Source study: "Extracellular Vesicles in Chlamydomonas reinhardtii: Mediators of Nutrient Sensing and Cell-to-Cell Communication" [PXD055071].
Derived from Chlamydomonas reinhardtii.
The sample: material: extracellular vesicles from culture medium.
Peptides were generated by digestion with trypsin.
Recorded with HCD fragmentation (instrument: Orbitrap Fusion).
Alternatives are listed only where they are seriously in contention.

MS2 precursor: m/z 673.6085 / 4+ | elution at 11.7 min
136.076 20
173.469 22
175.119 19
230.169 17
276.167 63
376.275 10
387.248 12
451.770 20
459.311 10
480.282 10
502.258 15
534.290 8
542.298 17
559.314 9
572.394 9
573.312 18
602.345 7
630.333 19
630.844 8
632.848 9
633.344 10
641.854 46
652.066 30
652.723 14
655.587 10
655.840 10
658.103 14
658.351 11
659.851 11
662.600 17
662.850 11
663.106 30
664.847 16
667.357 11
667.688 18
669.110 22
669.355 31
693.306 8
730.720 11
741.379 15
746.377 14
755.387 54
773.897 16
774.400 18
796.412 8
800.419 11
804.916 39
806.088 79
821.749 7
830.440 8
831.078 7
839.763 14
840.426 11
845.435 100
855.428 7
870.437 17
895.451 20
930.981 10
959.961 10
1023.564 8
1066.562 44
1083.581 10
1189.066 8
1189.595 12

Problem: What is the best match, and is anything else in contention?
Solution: [TMT6plex]-K[TMT6plex]GEEGGEGGSYVPVTQRPETR
Reliability: high, 99%

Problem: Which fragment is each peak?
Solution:
175.119	y1
276.167	y2
502.258	y4
658.351	y5
1083.581	y9
542.298	y9^2
773.897	y14^2
895.451	y17^2
959.961	y18^2
387.248	b3^2
451.770	b4^2
480.282	b5^2
573.312	b7^2
630.333	b9^2
755.387	b11^2
804.916	b12^2
730.720	b17^3
806.088	b19^3
839.763	b20^3
870.437	y7-17
1066.562	y9-17
664.847	b10-18^2
746.377	b11-18^2
796.412	b12-17^2
669.110	precursor-18^4
669.355	precursor-17^4
136.076	Y immonium
230.169	intact tag
774.400	y14^2 isotope

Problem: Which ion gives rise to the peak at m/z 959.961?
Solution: The signal at m/z 959.961 is annotated y18^2: the last 18 residues (EGGEGGSYVPVTQRPETR), charge 2+.